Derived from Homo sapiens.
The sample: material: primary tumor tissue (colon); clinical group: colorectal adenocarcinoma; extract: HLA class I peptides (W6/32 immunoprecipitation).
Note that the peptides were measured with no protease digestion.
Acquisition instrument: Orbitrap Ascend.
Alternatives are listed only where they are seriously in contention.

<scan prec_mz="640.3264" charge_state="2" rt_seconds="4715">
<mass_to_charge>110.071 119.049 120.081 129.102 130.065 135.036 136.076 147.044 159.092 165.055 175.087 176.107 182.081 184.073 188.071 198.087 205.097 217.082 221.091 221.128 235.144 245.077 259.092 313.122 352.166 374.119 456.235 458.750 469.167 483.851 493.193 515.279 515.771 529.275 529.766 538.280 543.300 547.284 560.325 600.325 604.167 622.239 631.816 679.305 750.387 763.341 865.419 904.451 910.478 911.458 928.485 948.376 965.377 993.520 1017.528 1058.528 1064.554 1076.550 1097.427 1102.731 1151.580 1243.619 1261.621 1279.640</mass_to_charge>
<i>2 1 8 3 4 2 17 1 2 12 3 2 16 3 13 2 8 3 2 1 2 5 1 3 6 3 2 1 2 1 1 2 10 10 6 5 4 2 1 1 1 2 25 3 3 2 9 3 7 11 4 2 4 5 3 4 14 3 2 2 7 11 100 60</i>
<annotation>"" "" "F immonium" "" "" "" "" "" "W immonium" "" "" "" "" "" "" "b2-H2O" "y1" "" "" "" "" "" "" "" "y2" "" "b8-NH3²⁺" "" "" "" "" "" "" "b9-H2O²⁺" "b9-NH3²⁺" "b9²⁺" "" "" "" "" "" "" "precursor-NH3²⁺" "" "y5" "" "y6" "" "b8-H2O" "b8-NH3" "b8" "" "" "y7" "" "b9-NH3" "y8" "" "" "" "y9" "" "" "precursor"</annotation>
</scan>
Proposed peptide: QSAKDRLEFW
Estimated confidence: 99%
Modifications: none
Elemental formula: C58H86N16O17
Precursor error: +2.0 ppm
From protein: Nesprin-1 (SYNE1, Q8NF91)
Species: Homo sapiens
Observed mass: 1278.638 Da
Order taken from the database: R6-E8